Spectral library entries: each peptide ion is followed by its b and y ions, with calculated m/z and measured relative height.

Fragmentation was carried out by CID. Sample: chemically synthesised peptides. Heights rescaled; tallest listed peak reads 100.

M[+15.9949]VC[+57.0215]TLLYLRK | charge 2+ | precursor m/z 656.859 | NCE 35
247.111	15	b2
303.214	20	y2
403.268	1	y6²⁺
407.142	26	b3
416.298	30	y3
508.189	9	b4
533.807	63	y8²⁺
579.361	100	y4
583.342	27	y9²⁺
583.807	27	b9²⁺
621.273	22	b5
692.445	77	y5
734.358	17	b6
805.529	37	y6
897.421	10	b7
906.577	59	y7
1010.505	4	b8
1066.608	86	y8
1165.676	9	y9
1166.606	21	b9

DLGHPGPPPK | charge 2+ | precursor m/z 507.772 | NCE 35
147.113	1	y1
229.118	3	b2
244.166	5	y2
286.140	1	b3
289.140	1	b6²⁺
296.676	1	y6²⁺
337.666	1	b7²⁺
341.218	6	y3
365.206	12	y7²⁺
386.193	6	b8²⁺
393.716	33	y8²⁺
423.199	49	b4
434.719	4	b9²⁺
438.271	10	y4
450.259	52	y9²⁺
495.293	4	y5
520.251	1	b5
577.273	6	b6
592.345	100	y6
674.326	5	b7
729.404	3	y7
771.378	8	b8
786.426	20	y8
868.431	1	b9

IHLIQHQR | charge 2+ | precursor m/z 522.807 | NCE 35
175.119	8	y1
239.163	3	b4²⁺
251.150	46	b2
303.178	11	y2
303.192	11	b5²⁺
341.193	1	y5²⁺
364.234	38	b3
371.722	2	b6²⁺
397.735	9	y6²⁺
440.236	21	y3
466.265	73	y7²⁺
477.318	25	b4
568.295	27	y4
605.377	9	b5
681.379	48	y5
742.436	8	b6
794.463	100	y6
870.494	9	b7
931.522	1	y7

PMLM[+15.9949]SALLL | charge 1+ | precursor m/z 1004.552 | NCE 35
342.185	3	b3
358.270	8	y3
429.307	1	y4
489.220	23	b4
516.339	2	y5
576.252	5	b5
647.289	17	b6
663.375	6	y6
760.373	58	b7
776.459	2	y7
873.457	100	b8
907.499	1	y8

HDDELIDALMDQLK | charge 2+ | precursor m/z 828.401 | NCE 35
253.093	12	b2
260.197	3	y2
368.120	11	b3
388.255	11	y3
419.682	1	b7²⁺
455.201	4	b8²⁺
467.239	1	y8²⁺
497.163	25	b4
503.282	15	y4
511.743	6	b9²⁺
577.263	3	b10²⁺
580.323	1	y10²⁺
610.247	43	b5
634.323	37	y5
698.806	11	b12²⁺
702.358	1	y12²⁺
723.331	66	b6
747.407	26	y6
755.348	11	b13²⁺
818.444	72	y7
838.358	43	b7
909.395	30	b8
933.471	100	y8
1022.479	56	b9
1046.555	85	y9
1153.519	21	b10
1159.639	44	y10
1268.546	38	b11
1288.682	28	y11
1396.605	17	b12
1403.709	55	y12
1509.689	16	b13
1518.736	35	y13

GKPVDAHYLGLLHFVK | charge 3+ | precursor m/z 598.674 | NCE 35
186.124	2	b2
197.128	1	y3²⁺
246.181	1	y2
249.140	1	b5²⁺
265.658	1	y4²⁺
283.176	1	b3
322.200	1	y5²⁺
353.188	1	b7²⁺
382.245	1	b4
393.250	1	y3
407.253	1	y7²⁺
434.719	2	b8²⁺
463.795	1	y8²⁺
491.261	2	b9²⁺
497.272	2	b5
519.772	1	b10²⁺
530.309	1	y4
545.326	1	y9²⁺
568.309	2	b6
576.314	5	b11²⁺
613.856	1	y10²⁺
632.856	1	b12²⁺
643.393	1	y5
649.374	3	y11²⁺
701.385	1	b13²⁺
705.368	1	b7
706.888	2	y12²⁺
756.422	3	y13²⁺
756.477	3	y6
774.920	1	b14²⁺
804.948	100	y14²⁺
813.498	3	y7
824.454	4	b15²⁺
868.431	1	b8
926.582	2	y8
981.515	1	b9
1038.537	1	b10
1089.646	1	y9
1151.621	1	b11
1226.704	1	y10
1264.705	1	b12
1297.742	1	y11
1412.769	1	y12

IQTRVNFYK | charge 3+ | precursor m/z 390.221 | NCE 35
147.113	1	y1
229.126	1	y3²⁺
242.150	8	b2
250.153	1	b4²⁺
286.147	1	y4²⁺
299.687	1	b5²⁺
310.176	1	y2
343.198	1	b3
356.709	1	b6²⁺
413.732	2	y6²⁺
430.243	1	b7²⁺
457.245	1	y3
464.256	100	y7²⁺
511.775	1	b8²⁺
528.285	65	y8²⁺
571.287	1	y4
598.367	1	b5
670.356	1	y5
712.410	1	b6
859.478	1	b7
927.505	1	y7

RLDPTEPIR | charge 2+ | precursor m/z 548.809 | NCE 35
175.119	2	y1
257.653	1	y4²⁺
270.192	2	b2
288.203	1	y2
292.164	1	b5²⁺
308.177	1	y5²⁺
356.685	1	b6²⁺
356.703	1	y6²⁺
385.219	85	b3
385.256	85	y3
405.211	1	b7²⁺
414.217	1	y7²⁺
461.753	1	b8²⁺
482.272	1	b4
514.298	1	y4
583.320	1	b5
615.346	1	y5
712.362	100	b6
712.399	100	y6
809.415	1	b7
827.426	2	y7
922.499	5	b8
940.510	2	y8

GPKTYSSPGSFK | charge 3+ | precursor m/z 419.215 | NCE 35
142.092	1	b3²⁺
147.113	2	y1
155.081	1	b2
191.110	1	y3²⁺
268.147	100	y5²⁺
274.147	1	b5²⁺
283.176	1	b3
294.181	2	y2
311.663	14	y6²⁺
317.663	5	b6²⁺
355.179	10	y7²⁺
361.179	26	b7²⁺
381.213	2	y3
384.224	1	b4
409.706	14	b8²⁺
436.711	1	y8²⁺
438.217	8	b9²⁺
438.235	8	y4
487.235	2	y9²⁺
535.287	66	y5
547.287	5	b5
551.282	2	y10²⁺
555.267	1	b11²⁺
622.320	7	y6
634.320	6	b6
709.352	2	y7
721.352	27	b7
872.415	1	y8